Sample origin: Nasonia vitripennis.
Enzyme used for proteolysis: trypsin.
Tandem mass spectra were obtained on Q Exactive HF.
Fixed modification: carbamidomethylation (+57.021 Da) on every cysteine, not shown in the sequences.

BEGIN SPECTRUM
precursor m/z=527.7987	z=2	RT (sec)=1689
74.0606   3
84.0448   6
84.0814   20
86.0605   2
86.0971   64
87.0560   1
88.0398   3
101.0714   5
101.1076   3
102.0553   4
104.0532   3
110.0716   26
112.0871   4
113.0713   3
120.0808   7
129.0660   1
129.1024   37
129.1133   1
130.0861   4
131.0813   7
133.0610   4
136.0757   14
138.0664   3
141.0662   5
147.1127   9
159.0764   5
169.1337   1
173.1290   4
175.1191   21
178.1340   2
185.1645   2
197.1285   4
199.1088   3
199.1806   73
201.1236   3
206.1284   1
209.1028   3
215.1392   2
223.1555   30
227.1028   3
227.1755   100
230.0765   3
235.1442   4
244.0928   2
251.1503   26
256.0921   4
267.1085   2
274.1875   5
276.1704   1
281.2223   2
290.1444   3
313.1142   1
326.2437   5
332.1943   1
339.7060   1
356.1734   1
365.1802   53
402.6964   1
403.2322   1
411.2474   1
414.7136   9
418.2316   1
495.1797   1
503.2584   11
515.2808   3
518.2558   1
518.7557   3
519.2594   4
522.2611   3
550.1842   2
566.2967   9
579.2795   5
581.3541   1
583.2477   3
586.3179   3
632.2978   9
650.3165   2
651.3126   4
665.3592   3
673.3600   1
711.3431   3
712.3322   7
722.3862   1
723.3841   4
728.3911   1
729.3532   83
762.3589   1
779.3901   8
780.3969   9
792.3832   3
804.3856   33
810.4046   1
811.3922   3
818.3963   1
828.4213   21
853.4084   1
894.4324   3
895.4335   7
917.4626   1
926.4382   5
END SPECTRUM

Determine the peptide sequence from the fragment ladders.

Precursor m/z 527.7987, charge 2+, neutral mass 1053.583 Da.

y series read C-terminus first; origin at water plus a proton (19.018):
y1 147.1127: +128.0949 = K
y3 332.1943: +185.0816 = a mass that would fit A + N, or G + Q
y5 503.2584: +171.0641 = a mass that would fit G + N
y6 632.2978: +129.0394 = E
y7 729.3532: +97.0554 = P
y8 828.4213: +99.0681 = V
Subtract the last y ion from the whole peptide (MH+): 226.17 = tentatively L/I + L/I

b ions: N-terminus first, starting mass one proton (1.007):
b2 227.1755: +226.1682 = tentatively L/I + L/I
b3 326.2437: +99.0682 = V

Combined: <gap 226.1682>VPE<gap 171.0641><gap 185.0816>K. These steps give only the mass of each gap.

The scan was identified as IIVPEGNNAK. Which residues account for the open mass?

Gap 226.1682 -> II (226.168)
Gap 171.0641 -> GN (171.064)
Gap 185.0816 -> NA (185.080)
The peptide's calculated mass is 1053.582 Da.

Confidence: 0.99
Identified fragments:
* 147.1127 = y1
* 332.1943 = y3
* 503.2584 = y5
* 632.2978 = y6
* 729.3532 = y7
* 365.1802 = y7 2+
* 828.4213 = y8
* 414.7136 = y8 2+
* 227.1755 = b2
* 326.2437 = b3
* 129.1024 = y1-H2O
* 130.0861 = y1-NH3
* 201.1236 = y2-NH3
* 711.3431 = y7-H2O
* 712.3322 = y7-NH3
* 356.1734 = y7-H2O 2+
* 810.4046 = y8-H2O
* 811.3922 = y8-NH3
* 199.1806 = a2
* 169.1337 = int VP-CO
* 197.1285 = int VP
* 199.1088 = int PE-CO
* 227.1028 = int PE
* 583.2477 = int PEGNNA
* 84.0448 = immonium E-H2O
* 84.0814 = immonium K-NH3
* 86.0971 = immonium L/I
* 87.0560 = immonium N
* 101.1076 = immonium K
* 102.0553 = immonium E
Likely co-fragmented peptide: GTDGGVYEVR [z=2] - b2 159.0764, y1 175.1191, y2 274.1875, y3 403.2322, y4 566.2967, y5 665.3592, y6 722.3862, y8 894.4324